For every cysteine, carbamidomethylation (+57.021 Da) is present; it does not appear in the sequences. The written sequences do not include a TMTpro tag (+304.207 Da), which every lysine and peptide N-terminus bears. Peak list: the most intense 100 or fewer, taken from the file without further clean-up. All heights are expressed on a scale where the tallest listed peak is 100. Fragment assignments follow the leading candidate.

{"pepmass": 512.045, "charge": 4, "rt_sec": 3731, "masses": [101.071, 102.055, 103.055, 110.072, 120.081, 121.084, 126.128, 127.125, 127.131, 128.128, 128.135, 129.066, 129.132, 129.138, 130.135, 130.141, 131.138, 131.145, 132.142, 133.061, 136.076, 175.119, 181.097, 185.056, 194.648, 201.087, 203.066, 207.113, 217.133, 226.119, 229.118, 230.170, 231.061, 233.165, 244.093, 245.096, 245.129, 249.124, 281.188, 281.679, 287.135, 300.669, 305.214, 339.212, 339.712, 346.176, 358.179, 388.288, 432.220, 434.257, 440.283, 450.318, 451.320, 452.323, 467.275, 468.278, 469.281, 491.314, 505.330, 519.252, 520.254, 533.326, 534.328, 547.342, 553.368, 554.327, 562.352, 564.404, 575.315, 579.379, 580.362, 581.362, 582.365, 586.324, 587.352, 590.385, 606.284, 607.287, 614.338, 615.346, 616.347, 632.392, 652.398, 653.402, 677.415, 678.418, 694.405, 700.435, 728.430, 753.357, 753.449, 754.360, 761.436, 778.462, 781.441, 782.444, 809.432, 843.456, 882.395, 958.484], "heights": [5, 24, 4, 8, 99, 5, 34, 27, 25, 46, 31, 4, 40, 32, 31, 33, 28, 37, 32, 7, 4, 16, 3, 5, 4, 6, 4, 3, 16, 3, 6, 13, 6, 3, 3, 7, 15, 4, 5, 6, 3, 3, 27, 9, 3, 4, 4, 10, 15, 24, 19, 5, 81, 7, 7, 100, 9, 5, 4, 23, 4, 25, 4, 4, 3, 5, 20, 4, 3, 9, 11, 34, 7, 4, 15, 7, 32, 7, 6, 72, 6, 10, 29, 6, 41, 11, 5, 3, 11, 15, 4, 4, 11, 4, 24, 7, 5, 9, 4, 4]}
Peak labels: 451.320: y(1) +K | 580.362: y(2) +E | 677.415: y(3) +P | 339.212: y(3)²⁺ | 586.324: y(7)²⁺ | 434.257: b(1) +E | 533.326: b(2) +V | 632.392: b(3) +V | 761.436: b(4) +E | 562.352: y(2)-H2O | 281.679: y(2)-H2O²⁺ | 554.327: y(7)-CH4SO²⁺ | 505.330: a(2) | 358.179: LPM(ox) internal | 102.055: Imm-E | 110.072: Imm-H | 305.214: cleaved tag | 126.128: tag reporter | 127.125: tag reporter | 127.131: tag reporter | 128.128: tag reporter | 128.135: tag reporter | 129.132: tag reporter | 129.138: tag reporter | 130.135: tag reporter | 130.141: tag reporter | 131.138: tag reporter | 131.145: tag reporter | 132.142: tag reporter | 339.712: y(3)²⁺+i | 452.323: y(1)+i | 534.328: b(2)+i | 678.418: y(3)+i
What it could be:
#1 EVVELPM(ox)LHPEK - firm, 99%
Modified residues: oxidation on M7 | Monoisotopic mass: 2044.1524 Da | Share of listed intensity explained: 48% | Backbone bonds with an ion: 8 of 11 | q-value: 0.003
Apparently also in the isolation window: YLAEFSSGAER/3 at m/z 511.93, with 175.119: y(1) | 432.220: y(4) | 519.252: y(5) | 581.362: b(2) | 606.284: y(6) | 652.398: b(3) | 753.357: y(7) | 781.441: b(4) | 882.395: y(8)

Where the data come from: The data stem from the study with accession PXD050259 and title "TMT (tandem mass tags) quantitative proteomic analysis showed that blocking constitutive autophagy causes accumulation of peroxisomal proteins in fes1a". Organism: Arabidopsis thaliana. Recorded for this sample: material: seedlings; medium: MS solid medium. The proteins had been digested by trypsin. Note that the data were acquired on Q Exactive HF with HCD fragmentation.